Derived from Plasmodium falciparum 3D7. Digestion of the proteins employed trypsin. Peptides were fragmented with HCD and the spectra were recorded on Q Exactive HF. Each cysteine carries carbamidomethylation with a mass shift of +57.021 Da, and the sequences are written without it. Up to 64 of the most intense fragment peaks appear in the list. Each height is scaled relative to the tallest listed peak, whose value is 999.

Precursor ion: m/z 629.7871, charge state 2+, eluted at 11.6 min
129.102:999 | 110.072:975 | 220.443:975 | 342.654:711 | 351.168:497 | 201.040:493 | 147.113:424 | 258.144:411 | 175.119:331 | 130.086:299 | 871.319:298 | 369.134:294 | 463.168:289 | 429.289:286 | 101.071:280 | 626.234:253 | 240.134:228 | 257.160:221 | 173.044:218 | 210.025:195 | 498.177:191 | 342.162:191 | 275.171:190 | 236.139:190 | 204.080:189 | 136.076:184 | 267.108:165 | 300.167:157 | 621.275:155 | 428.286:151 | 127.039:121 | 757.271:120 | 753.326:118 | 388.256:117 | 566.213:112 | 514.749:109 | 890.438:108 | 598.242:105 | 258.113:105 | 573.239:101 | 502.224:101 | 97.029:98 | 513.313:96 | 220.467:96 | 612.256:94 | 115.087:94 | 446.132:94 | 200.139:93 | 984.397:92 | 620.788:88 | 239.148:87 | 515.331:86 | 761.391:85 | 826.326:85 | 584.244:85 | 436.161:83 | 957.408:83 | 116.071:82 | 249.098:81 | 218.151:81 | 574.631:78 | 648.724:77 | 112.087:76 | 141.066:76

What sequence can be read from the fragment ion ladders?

Precursor (2+) at m/z 629.7871: neutral mass 1257.560 Da.

Stepping through the y ions from the C-terminus, beginning from water plus a proton (19.018):
y1 147.113: +128.095 = K
y2 275.171: +128.058 = Q
y3 388.256: +113.085 = L/I
y 761.391: +373.135 = a gap, not read here
y 890.438: +129.047 = E
From the end of the y ladder to the whole peptide (MH+): 368.13 = a gap, not read here

b ladder, read from the N-terminal end, beginning with a proton (1.007):
b 369.134: +368.127 = a gap, not read here
b 498.177: +129.043 = E
b 626.234: +128.057 = Q
b 757.271: +131.037 = M
b 871.319: +114.048 = N
b 984.397: +113.078 = L/I
Going from the last b ion to the whole peptide (MH+ minus water): 256.16 = possibly K + Q (order not shown)

The steps fix {368.127}EQMNLQK, where a mass stands for residues that they leave open. Leu and Ile weigh the same, so both are written L.

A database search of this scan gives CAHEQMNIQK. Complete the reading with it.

368.127: C[+57.0215]AH, 368.127 by calculation
Calculated mass 1257.559 Da; observed 1257.560 Da.

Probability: 0.99
Fragment annotation: 101.071 immonium Q, 110.072 immonium H, 129.102 y(1)-H2O, 130.086 y(1)-NH3, 147.113 y(1), 204.080 a(2), 257.160 y(2)-H2O, 258.144 y(2)-NH3, 275.171 y(2), 369.134 b(3), 388.256 y(3), 436.161 b(7)^2, 498.177 b(4), 598.242 a(5), 620.788 parent-H2O^2, 621.275 parent-NH3^2, 626.234 b(5), 757.271 b(6), 761.391 y(6), 871.319 b(7), 890.438 y(7), 984.397 b(8)